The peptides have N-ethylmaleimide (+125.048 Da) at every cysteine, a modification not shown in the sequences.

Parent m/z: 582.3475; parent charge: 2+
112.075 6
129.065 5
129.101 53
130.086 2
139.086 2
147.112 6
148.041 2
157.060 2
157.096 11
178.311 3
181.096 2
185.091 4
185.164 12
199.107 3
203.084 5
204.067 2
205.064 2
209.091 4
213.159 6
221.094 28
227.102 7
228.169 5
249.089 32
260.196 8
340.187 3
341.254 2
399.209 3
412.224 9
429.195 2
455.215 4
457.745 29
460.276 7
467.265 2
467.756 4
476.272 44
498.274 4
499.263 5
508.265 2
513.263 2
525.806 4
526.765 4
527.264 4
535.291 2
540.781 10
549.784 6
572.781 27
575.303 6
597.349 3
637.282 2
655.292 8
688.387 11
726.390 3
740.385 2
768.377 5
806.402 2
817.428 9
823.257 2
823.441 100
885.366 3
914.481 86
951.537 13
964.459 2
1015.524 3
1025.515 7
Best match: IVKPEVVHSR
Probability: 99%
Close rivals: none
Formula: C52H90N16O14
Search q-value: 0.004
Neutral mass: 1162.680 Da
Specificity: one end was not made by the enzyme
Residues the ladder does not order: H8-R10
Fragment ions: 185.164 = a2 | 213.159 = b2 | 341.254 = b3 | 399.209 = y3 | 412.224 = y7++ | 467.265 = y8-H2O++ | 467.756 = y8-NH3++ | 476.272 = y8++ | 498.274 = y4 | 525.806 = y9++ | 597.349 = y5 | 726.390 = y6 | 823.441 = y7 | 951.537 = y8

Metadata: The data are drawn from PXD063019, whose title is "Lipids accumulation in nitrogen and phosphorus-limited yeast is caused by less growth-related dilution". The study covers Yarrowia lipolytica and Rhodotorula toruloides. The sample: strain: IFO0880; material: cells; method: label-free data-dependent acquisition, Orbitrap Fusion Lumos. Peptides were produced with trypsin as the protease. Spectra were acquired by HCD fragmentation.